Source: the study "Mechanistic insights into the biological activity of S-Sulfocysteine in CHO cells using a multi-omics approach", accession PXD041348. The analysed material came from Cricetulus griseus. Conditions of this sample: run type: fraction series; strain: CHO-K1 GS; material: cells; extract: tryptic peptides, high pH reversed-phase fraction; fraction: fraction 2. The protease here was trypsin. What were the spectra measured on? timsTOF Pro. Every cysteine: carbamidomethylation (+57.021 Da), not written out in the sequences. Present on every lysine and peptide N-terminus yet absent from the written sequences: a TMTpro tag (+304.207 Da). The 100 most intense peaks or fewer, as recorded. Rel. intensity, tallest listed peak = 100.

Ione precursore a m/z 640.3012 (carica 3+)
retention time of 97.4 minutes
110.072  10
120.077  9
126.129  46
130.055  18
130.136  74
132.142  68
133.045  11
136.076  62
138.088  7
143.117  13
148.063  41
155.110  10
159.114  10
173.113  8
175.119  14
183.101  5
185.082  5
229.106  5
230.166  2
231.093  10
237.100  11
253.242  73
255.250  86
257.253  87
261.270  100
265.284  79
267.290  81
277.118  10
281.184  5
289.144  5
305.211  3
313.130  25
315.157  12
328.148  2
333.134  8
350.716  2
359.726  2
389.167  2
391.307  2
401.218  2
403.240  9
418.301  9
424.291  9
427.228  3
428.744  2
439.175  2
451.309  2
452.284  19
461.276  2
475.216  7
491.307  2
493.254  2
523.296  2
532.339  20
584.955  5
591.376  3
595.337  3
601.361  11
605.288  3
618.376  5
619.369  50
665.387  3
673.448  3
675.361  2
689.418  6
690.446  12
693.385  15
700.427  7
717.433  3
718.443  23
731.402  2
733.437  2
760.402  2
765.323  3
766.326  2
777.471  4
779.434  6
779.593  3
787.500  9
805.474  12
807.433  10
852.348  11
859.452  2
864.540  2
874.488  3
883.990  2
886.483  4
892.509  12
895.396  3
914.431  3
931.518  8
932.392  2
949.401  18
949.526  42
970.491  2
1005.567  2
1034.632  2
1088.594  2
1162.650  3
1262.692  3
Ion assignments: reporter = 126.13, reporter = 130.14, reporter = 132.14, imm. Y = 136.08, y_1 = 175.12, a_1 = 424.29, b_1 = 452.28, y_5 = 605.29, b_4 = 693.39, y_6 = 765.32, y_6 13C = 766.33, a_5 = 779.43, b_5 = 807.43, y_7 = 852.35, y_8-17 = 932.39, y_8 = 949.40, b_6 = 970.49
Candidate peptides:
  FPSGNYPSCLDDSR, 0.90
Mods: only the fixed ones | Monoisotopic mass: 1917.8852 Da | Matched intensity: 25% | Measured neutral mass: 1917.882 Da | Residues whose order the peaks leave open: P2-G4, L10-S13